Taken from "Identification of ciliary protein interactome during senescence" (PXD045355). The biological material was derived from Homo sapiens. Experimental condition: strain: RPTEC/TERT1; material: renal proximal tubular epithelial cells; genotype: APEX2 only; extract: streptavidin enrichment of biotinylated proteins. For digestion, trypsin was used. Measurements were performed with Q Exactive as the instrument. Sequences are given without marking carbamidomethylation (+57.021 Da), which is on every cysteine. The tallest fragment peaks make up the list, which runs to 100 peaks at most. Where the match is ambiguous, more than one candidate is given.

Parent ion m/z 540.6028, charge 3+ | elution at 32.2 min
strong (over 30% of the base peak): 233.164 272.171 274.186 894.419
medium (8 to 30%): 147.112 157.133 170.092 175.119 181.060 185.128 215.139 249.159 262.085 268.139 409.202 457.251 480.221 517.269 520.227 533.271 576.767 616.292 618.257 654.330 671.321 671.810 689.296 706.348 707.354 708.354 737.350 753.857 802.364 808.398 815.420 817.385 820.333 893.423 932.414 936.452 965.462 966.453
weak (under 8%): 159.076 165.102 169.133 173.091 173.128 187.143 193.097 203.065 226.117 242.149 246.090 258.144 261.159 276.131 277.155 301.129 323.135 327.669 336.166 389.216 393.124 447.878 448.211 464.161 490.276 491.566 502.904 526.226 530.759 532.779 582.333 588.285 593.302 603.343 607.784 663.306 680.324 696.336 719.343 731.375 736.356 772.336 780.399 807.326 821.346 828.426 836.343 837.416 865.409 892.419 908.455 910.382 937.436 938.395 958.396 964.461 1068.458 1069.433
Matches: {"IFQGNKDYHQDVR": "99%"}
Mods: none
Calculated mass: 1618.7852 Da
Precursor mass error: +0.8 ppm
Backbone bonds with an ion: 11 of 12
Protein match: Discoidin, CUB and LCCL domain-containing protein 2 (DCBLD2, Q96PD2)
Protein positions: 405-417
Species: Homo sapiens
Residues whose order the peaks leave open: G4-N5
Peak annotations: {"175.119": "y1 +R", "274.186": "y2 +V", "517.269": "y4 +QD", "654.330": "y5 +H", "327.669": "y5++", "817.385": "y6 +Y", "409.202": "y6++", "932.414": "y7 +D", "530.759": "y8++ +K", "680.324": "y11++ +QGN", "753.857": "y12++ +F", "502.904": "y12+++", "261.159": "b2 +IF", "389.216": "b3 +Q", "966.453": "b8", "616.292": "b10++ +HQ", "671.321": "y11-H2O++", "671.810": "y11-NH3++", "607.784": "b10-NH3++", "233.164": "a2", "480.221": "internal-HQDV"}